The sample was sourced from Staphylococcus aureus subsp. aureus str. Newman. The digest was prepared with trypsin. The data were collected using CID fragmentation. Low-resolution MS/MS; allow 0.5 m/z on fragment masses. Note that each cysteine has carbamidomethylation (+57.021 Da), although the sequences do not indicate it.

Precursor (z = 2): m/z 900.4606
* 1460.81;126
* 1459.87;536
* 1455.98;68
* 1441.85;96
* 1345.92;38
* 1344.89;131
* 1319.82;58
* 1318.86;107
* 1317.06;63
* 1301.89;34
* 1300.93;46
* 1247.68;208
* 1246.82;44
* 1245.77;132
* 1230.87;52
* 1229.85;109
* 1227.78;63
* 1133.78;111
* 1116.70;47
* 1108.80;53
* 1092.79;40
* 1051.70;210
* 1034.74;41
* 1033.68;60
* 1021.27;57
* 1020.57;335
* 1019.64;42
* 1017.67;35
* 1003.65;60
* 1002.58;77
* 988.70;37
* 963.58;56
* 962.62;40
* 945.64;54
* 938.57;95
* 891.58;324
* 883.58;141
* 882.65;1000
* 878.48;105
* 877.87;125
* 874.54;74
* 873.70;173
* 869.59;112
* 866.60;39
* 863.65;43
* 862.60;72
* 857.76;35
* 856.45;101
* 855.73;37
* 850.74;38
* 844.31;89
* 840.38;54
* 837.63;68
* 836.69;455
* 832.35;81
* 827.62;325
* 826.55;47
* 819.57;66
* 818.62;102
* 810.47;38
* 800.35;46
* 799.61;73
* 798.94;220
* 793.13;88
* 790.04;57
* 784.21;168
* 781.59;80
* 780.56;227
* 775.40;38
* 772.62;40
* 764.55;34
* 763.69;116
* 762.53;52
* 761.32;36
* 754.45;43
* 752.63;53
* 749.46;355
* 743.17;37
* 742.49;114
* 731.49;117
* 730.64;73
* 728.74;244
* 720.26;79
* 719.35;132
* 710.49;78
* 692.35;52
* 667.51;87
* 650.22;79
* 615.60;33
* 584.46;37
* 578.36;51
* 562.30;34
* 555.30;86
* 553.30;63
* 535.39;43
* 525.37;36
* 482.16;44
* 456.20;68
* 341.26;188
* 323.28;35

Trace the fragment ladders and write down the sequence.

Neutral precursor mass: 1798.907 Da, from m/z 900.4606 at charge 2+.

Take water plus a proton (19.018) as the start and read the y series from the C-terminus:
y? 341.26: +322.24 = a gap, not read here
y? 456.20: +114.94 = D
y? 555.30: +99.10 = V
y? 692.35: +137.05 = H
y? 749.46: +57.11 = G
y? 862.60: +113.14 = L/I
y? 963.58: +100.98 = T
y? 1020.57: +56.99 = G
y? 1133.78: +113.21 = L/I
y? 1247.68: +113.90 = N
y? 1318.86: +71.18 = A
y? 1455.98: +137.12 = H
Whole peptide (MH+) minus the last y ion: 343.93 = a gap, not read here

b series from the N-terminal end, starting value H+ (1.007):
b? 553.30: +552.29 = a gap, not read here
b? 667.51: +114.21 = N
b? 780.56: +113.05 = L/I
b? 938.57: +158.01 = perhaps A + S, or G + T (order unknown)
b? 1051.70: +113.13 = L/I
b? 1108.80: +57.10 = G
b? 1245.77: +136.97 = H
b? 1344.89: +99.12 = V
b? 1459.87: +114.98 = D
Spacing between the final b ion and MH+ minus water: 322.03 = a gap, not read here

Combined: <gap 343.93>HANLGTLGHVD<gap 322.24>. These steps give only the mass of each gap. Any L could be I.

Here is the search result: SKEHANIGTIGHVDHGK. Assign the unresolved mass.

SKE accounts for the 343.93 gap (calc. 344.170).
HGK accounts for the 322.24 gap (calc. 322.175).
Whole peptide: calculated 1798.907 Da, measured 1798.907.

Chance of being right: 98%
Peak identities: {"y3-H2O": 323.28, "y3": 341.26, "y4": 456.20, "a5": 525.37, "b5-H2O": 535.39, "b5": 553.30, "y5": 555.30, "b6": 667.51, "y6": 692.35, "y14^2+": 728.74, "y7-H2O": 731.49, "y7": 749.46, "b7-H2O": 762.53, "b7": 780.56, "b7 M+1": 781.59, "y15-H2O^2+": 784.21, "y15^2+": 793.13, "b16^2+": 827.62, "y8": 862.60, "y8 M+1": 863.65, "p-H2O^2+": 891.58, "b9": 938.57, "y9-H2O": 945.64, "y9": 963.58, "y10-H2O": 1002.58, "y10": 1020.57, "b10-H2O": 1033.68, "b10": 1051.70, "b11": 1108.80, "y11-NH3": 1116.70, "y11": 1133.78, "b12-H2O": 1227.78, "y12-H2O": 1229.85, "y12-H2O M+1": 1230.87, "b12": 1245.77, "b12 M+1": 1246.82, "y12": 1247.68, "y13": 1318.86, "y13 M+1": 1319.82, "b13": 1344.89, "b13 M+1": 1345.92, "b14-H2O": 1441.85, "y14": 1455.98, "b14": 1459.87, "b14 M+1": 1460.81}